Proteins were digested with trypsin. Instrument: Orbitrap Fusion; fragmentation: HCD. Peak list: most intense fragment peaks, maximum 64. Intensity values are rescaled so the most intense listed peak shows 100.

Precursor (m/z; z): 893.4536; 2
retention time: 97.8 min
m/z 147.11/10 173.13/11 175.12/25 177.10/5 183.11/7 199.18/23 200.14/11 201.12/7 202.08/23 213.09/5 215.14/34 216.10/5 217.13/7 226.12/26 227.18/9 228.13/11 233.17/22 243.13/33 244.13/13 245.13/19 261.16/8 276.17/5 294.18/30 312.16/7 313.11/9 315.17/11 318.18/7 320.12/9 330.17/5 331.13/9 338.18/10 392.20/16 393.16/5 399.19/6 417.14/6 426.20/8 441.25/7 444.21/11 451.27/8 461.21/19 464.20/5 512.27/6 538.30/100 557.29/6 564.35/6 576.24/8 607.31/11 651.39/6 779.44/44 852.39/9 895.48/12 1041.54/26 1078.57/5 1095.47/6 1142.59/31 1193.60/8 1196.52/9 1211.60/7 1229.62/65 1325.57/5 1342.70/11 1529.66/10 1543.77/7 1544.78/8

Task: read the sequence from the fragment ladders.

In neutral form, the 2+ precursor at m/z 893.4536 has a mass of 1784.893 Da.

From the C-terminus, the y series, with water plus one proton (19.018) as its origin:
y1 175.12: +156.10 = R
y2 338.18: +163.06 = Y
y3 451.27: +113.09 = L/I
y4 564.35: +113.08 = L/I
y6 779.44: +215.09 = possibly N + T, or Q + S
y8 1041.54: +262.10 = possibly D + F, or M + M
y9 1142.59: +101.05 = T
y10 1229.62: +87.03 = S
y11 1342.70: +113.08 = L/I
y13 1543.77: +201.07 = possibly N + S
The gap from the last y ion to the whole peptide (MH+) is 242.13, which corresponds to possibly E + L/I, or K + N

b-ion ladder, read starting at the N-terminus, from a single proton (1.007):
b2 243.13: +242.12 = possibly E + L/I, or K + N
b3 330.17: +87.04 = S
b4 444.21: +114.04 = N
b5 557.29: +113.08 = L/I

Combined: <242.12>SNLST<262.10><215.09>LLYR. These steps give only the mass of each gap. Leu and Ile weigh the same, so both are written L.

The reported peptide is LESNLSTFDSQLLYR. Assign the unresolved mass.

- LE: calculated 242.127, observed 242.12
- FD: calculated 262.095, observed 262.10
- SQ: calculated 215.091, observed 215.09
Total: 1784.894 Da calculated, 1784.893 Da from the precursor.

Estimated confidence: very high
Assigned peaks: y(1) 175.12; a(2) 215.14; b(2) 243.13; b(3)-H2O 312.16; ESN-H2O internal 313.11; SNL internal 315.17; b(3) 330.17; ESN internal 331.13; y(2) 338.18; b(4)-H2O 426.20; b(4) 444.21; y(3) 451.27; b(5) 557.29; y(4) 564.35; y(6) 779.44; y(8) 1041.54; y(9) 1142.59; y(10)-H2O 1211.60; y(10) 1229.62; y(11) 1342.70; y(13) 1543.77; y(13)+i 1544.78